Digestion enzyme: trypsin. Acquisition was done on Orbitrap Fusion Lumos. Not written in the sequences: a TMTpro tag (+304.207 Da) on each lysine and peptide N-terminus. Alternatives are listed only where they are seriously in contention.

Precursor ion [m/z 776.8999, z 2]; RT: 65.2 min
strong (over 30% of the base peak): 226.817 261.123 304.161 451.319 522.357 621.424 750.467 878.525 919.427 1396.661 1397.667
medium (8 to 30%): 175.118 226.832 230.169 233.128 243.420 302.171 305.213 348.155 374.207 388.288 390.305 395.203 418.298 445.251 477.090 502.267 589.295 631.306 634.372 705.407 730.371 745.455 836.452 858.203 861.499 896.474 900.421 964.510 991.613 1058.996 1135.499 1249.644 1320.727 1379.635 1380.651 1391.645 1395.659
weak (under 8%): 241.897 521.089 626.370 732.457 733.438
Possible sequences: {"LTDAMQGLDER": "firm"}
Theoretical neutral mass: 1551.7887 Da
Precursor mass error: -2.3 ppm
Share of listed intensity explained: 25%
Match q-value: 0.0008
Observed mass: 1551.785 Da
Ion assignments: 175.12 -> y1, 304.16 -> y2, 305.21 -> cleaved tag, 390.31 -> a1, 418.30 -> b1, 589.30 -> y5, 634.37 -> b3, 705.41 -> b4, 836.45 -> b5, 919.43 -> y8, 964.51 -> b6, 1135.50 -> y10, 1249.64 -> b9